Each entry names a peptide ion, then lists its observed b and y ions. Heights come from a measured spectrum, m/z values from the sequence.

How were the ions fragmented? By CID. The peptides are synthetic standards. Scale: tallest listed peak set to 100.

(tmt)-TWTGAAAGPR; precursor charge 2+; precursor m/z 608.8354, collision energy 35
175.119 [3] y1
272.172 [4] y2
329.193 [9] y3
331.218 [45] b1
400.230 [11] y4
471.267 [12] y5
517.297 [25] b2
542.305 [9] y6
599.326 [54] y7
618.345 [17] b3
675.366 [17] b4
700.374 [66] y8
746.403 [46] b5
817.441 [69] b6
886.453 [100] y9
888.478 [76] b7
945.499 [57] b8
1042.552 [11] b9

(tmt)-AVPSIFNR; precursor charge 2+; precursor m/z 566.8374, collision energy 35
175.119 [9] y1
289.162 [2] y2
301.207 [48] b1
367.203 [1] y6^2
400.276 [66] b2
416.737 [2] y7^2
436.230 [5] y3
497.328 [1] b3
549.314 [12] y4
584.361 [11] b4
636.346 [3] y5
697.445 [32] b5
733.399 [100] y6
832.468 [27] y7
844.513 [24] b6
958.556 [29] b7

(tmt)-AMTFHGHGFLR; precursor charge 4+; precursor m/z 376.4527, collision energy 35
175.119 [16] y1
218.139 [9] y3^2
229.463 [3] y6^3
246.650 [7] y4^2
275.149 [47] y7^3
288.203 [53] y2
301.207 [17] b1
315.180 [23] y5^2
324.172 [24] y8^3
337.839 [41] b7^3
343.690 [28] y6^2
356.846 [9] b8^3
357.854 [20] y9^3
401.534 [4] y10^3
405.869 [3] b9^3
409.215 [9] b5^2
412.220 [100] y7^2
432.248 [28] b2
435.271 [19] y3
437.726 [7] b6^2
443.564 [2] b10^3
485.754 [49] y8^2
492.293 [52] y4
506.255 [25] b7^2
533.295 [41] b3
534.766 [20] b8^2
536.278 [27] y9^2
601.798 [2] y10^2
608.300 [3] b9^2
629.352 [14] y5
680.364 [12] b4
686.373 [12] y6
817.423 [1] b5
874.444 [2] b6

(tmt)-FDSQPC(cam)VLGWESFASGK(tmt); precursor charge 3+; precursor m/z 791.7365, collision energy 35
376.276 [32] y1
377.239 [19] b1
413.237 [2] y6^2
433.297 [100] y2
477.758 [4] y7^2
492.266 [5] b2
520.329 [82] y3
570.798 [4] y8^2
579.298 [5] b3
591.366 [78] y4
599.309 [1] y9^2
655.851 [2] y10^2
705.385 [2] y11^2
707.356 [62] b4
738.435 [20] y5
804.409 [2] b5
825.467 [29] y6
833.927 [12] y13^2
954.509 [19] y7
964.440 [5] b6
998.985 [4] y16^2
1063.508 [29] b7
1140.589 [4] y8
1176.592 [33] b8
1197.610 [4] y9
1233.614 [13] b9
1310.694 [2] y10
1419.693 [11] b10
1548.735 [2] b11
1635.767 [1] b12

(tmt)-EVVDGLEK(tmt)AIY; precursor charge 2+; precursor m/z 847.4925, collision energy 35
359.213 [15] b1
458.281 [19] b2
557.350 [21] b3
569.321 [2] y8^2
664.895 [16] b8^2
668.390 [1] y10^2
672.377 [100] b4
700.414 [41] b9^2
723.460 [10] y4
729.398 [5] b5
756.956 [63] b10^2
852.503 [1] y5
965.587 [2] y6
971.525 [8] b7
1022.608 [96] y7
1137.635 [32] y8
1236.704 [12] y9
1335.772 [6] y10

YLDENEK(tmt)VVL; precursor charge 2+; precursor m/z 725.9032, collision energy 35
231.170 [2] y2
277.155 [2] b2
330.239 [1] y3
392.182 [6] b3
521.224 [4] b4
530.316 [1] y7^2
561.287 [8] b7^2
587.829 [3] y8^2
610.822 [81] b8^2
635.267 [3] b5
644.372 [1] y9^2
660.356 [100] b9^2
687.497 [6] y4
764.310 [3] b6
816.539 [3] y5
930.582 [5] y6
1059.625 [2] y7
1121.568 [6] b7
1174.652 [5] y8
1220.636 [9] b8

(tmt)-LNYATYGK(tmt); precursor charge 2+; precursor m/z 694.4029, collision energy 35
343.254 [62] b1
349.208 [2] y4^2
376.276 [47] y1
433.297 [66] y2
457.297 [66] b2
466.258 [1] y6^2
523.279 [1] y7^2
596.361 [82] y3
620.361 [100] b3
697.408 [1] y4
768.445 [90] y5
792.445 [57] b5
931.509 [66] y6
955.509 [36] b6
1012.530 [36] b7
1045.552 [93] y7

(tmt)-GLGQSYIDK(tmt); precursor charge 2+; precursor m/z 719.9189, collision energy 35
287.192 [5] b1
376.276 [95] y1
384.229 [2] y4^2
400.276 [9] b2
457.297 [7] b3
491.303 [21] y2
585.356 [25] b4
604.387 [19] y3
672.388 [36] b5
767.450 [14] y4
835.451 [17] b6
854.482 [20] y5
948.535 [13] b7
982.541 [4] y6
1039.562 [19] y7
1063.562 [100] b8
1152.646 [4] y8

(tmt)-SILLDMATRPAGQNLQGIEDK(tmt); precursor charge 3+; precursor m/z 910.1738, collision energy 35
317.202 [11] b1
376.276 [70] y1
430.286 [2] b2
491.303 [2] y2
516.300 [4] y7^2
543.370 [2] b3
573.322 [2] y8^2
620.345 [1] y3
637.351 [2] y9^2
656.454 [1] b4
665.862 [1] y10^2
699.902 [5] b11^2
701.380 [5] y11^2
749.907 [1] y12^2
771.481 [9] b5
790.451 [4] y5
792.443 [10] b13^2
827.957 [11] y13^2
849.464 [2] b14^2
878.481 [15] y14^2
902.522 [5] b6
914.000 [1] y15^2
918.509 [6] y6
973.559 [15] b7
979.520 [100] y16^2
998.546 [18] b17^2
1031.593 [12] y7
1037.033 [18] y17^2
1055.088 [14] b18^2
1074.607 [11] b8
1119.609 [16] b19^2
1145.636 [8] y8
1150.118 [22] y19^2
1177.123 [76] b20^2
1230.708 [18] b9
1273.695 [1] y9
1327.760 [1] b10
1330.716 [5] y10
1398.798 [4] b11
1401.754 [1] y11
1455.819 [1] b12
1498.806 [16] y12
1583.878 [11] b13
1697.921 [5] b14
1811.005 [5] b15
1939.063 [1] b16

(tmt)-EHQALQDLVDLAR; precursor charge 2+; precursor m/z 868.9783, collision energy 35
343.713 [9] y6^2
359.213 [70] b1
468.759 [2] b6^2
474.267 [23] y4
496.272 [21] b2
526.272 [29] b7^2
573.336 [24] y5
582.814 [11] b8^2
624.330 [32] b3
632.348 [6] b9^2
686.420 [100] y6
689.862 [50] b10^2
695.367 [26] b4
746.404 [6] b11^2
781.922 [4] b12^2
801.446 [18] y7
808.451 [23] b5
929.505 [15] y8
936.510 [19] b6
1042.589 [27] y9
1051.537 [87] b7
1113.626 [41] y10
1164.621 [9] b8
1241.685 [17] y11
1263.689 [11] b9
1378.716 [78] b10
1491.800 [4] b11
1562.838 [10] b12

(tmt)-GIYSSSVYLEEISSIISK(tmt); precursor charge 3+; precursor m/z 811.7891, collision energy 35
376.276 [61] y1
463.308 [57] y2
488.816 [2] y7^2
563.339 [2] b3
576.392 [100] y3
689.476 [13] y4
737.403 [4] b5
755.932 [4] y11^2
776.508 [13] y5
863.540 [22] y6
923.504 [13] b7
976.624 [2] y7
1086.567 [4] b8
1199.651 [7] b9
1328.694 [4] b10
1457.736 [2] b11
1570.820 [2] b12

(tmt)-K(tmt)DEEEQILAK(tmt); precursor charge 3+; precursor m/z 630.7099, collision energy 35
280.702 [1] y3^2
294.218 [2] b1^2
351.731 [31] b2^2
376.276 [18] y1
416.252 [9] b3^2
447.313 [44] y2
480.774 [12] b4^2
545.295 [33] b5^2
560.397 [51] y3
587.428 [2] b1
609.324 [100] b6^2
652.351 [12] y9^2
665.866 [58] b7^2
673.481 [19] y4
702.455 [2] b2
722.408 [44] b8^2
757.927 [19] b9^2
801.540 [7] y5
831.498 [6] b3
930.582 [5] y6
960.540 [2] b4
1059.625 [2] y7
1089.583 [3] b5
1188.667 [6] y8
1217.641 [1] b6

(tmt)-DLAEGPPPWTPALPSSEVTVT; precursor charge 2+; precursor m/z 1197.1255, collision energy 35
458.281 [1] b2
529.318 [4] b3
658.361 [12] b4
715.382 [13] b5
812.435 [4] b6
819.409 [25] y8
909.488 [2] b7
932.494 [7] y9
1100.583 [69] y11
1201.631 [1] y12
1293.668 [100] b10
1461.758 [10] b12
1574.842 [50] b13
1581.816 [1] y15
1678.869 [5] y16
1735.890 [6] y17